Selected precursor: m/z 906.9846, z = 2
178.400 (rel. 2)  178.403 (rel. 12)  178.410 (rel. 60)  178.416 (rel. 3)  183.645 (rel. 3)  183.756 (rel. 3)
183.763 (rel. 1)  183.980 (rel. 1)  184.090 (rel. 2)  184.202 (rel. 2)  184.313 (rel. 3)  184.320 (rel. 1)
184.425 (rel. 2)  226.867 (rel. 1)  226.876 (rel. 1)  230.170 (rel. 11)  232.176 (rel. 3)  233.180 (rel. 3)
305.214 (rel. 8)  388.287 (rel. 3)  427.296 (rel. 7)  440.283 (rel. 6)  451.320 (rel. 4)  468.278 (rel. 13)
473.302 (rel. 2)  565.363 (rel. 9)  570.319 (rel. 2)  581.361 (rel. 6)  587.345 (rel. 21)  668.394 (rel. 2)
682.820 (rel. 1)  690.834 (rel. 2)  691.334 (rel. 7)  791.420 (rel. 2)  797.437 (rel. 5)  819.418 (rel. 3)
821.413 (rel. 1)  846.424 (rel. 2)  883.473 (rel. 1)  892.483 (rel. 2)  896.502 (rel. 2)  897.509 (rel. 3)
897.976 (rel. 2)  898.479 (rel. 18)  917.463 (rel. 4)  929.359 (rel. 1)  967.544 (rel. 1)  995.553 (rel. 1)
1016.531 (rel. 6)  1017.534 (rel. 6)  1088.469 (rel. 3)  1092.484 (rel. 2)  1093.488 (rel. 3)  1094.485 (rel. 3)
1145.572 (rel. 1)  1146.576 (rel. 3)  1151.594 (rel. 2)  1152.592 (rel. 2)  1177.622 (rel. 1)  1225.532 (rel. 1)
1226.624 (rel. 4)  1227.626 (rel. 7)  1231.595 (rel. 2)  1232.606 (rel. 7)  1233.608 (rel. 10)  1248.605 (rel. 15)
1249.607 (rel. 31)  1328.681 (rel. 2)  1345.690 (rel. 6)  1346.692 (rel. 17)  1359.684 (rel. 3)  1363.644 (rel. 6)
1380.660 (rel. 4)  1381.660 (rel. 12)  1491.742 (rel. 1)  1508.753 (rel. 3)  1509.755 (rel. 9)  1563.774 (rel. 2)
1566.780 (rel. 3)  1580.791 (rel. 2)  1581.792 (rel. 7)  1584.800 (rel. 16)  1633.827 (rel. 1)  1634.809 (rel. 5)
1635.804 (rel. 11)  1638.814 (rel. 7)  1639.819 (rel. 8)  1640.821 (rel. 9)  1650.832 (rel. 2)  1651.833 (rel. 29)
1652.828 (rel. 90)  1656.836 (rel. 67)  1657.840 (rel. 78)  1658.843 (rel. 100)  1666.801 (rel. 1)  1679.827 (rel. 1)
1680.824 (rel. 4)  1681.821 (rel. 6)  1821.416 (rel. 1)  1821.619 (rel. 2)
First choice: (+304.21)-YLSEVASGDNK(+304.21) with a sodium ion in place of a proton (+21.982 Da) (unlocalised)
Assignment confidence: weak
Runners-up: none
Precursor neutral mass: 1811.955 Da
Ion assignments: 305.21 is cleaved tag, 440.28 is a1, 451.32 is y1, 468.28 is b1, 565.36 is y2, 581.36 is b2, 668.39 is b3, 797.44 is b4, 846.42 is y5, 896.50 is b5, 897.98 is prec-H2O++, 917.46 is y6, 967.54 is b6, 1016.53 is y7, 1017.53 is y7 iso1, 1145.57 is y8, 1232.61 is y9, 1233.61 is y9 iso1, 1248.61 is b9, 1345.69 is y10

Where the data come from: Species: Homo sapiens. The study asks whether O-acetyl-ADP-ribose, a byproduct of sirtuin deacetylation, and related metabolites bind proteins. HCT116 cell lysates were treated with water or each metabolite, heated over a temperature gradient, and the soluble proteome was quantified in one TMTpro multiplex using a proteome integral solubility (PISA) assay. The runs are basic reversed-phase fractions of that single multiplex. The protease here was trypsin. Run on Orbitrap Fusion Lumos, fragmented with HCD.